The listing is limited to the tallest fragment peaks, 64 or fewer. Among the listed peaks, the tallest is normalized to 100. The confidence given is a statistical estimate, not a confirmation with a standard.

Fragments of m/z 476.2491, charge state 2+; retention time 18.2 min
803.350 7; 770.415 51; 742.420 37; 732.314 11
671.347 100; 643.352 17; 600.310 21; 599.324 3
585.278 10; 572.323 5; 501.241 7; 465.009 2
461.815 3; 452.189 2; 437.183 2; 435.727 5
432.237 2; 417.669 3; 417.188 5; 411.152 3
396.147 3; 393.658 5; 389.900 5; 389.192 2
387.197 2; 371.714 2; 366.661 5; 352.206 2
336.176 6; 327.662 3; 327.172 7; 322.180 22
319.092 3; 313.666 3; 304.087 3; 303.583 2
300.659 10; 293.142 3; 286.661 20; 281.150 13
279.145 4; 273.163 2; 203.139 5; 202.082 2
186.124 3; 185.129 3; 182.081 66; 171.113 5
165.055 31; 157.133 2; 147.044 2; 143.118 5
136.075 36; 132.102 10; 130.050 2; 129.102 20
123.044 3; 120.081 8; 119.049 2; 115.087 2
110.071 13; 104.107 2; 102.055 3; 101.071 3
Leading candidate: TERNVAVY (prob. 0.99)
Modified residues: none | Formula: C41H66N12O14 | Calculated monoisotopic mass: 950.4821 Da | Mass error: +1.6 ppm | Explained intensity: 60% | Backbone bonds with an ion: 5 of 7 | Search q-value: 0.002 | Organism: Homo sapiens | Neutral mass: 950.484 Da
Assignments:
671.347	b6
182.081	y1
770.415	b7
742.420	a7
136.075	imm Y
600.310	b5
643.352	a6
281.150	y2
300.659	b5++
501.241	b4
327.172	b6-H2O++
336.176	b6++
171.113	internal VA
143.118	internal VA-CO
102.055	imm E
327.662	b6-NH3++
387.197	b3

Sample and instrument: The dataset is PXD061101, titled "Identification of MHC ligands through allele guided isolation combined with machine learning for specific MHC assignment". Organism of origin: Homo sapiens. Experimental condition: strain: LP-1; material: cell line MHC class I immunopeptides; extract: 50% acetonitrile C18 elution. Keep in mind that nobody digested this sample with a protease before measuring it. Acquisition details: instrument Q Exactive, fragmentation HCD.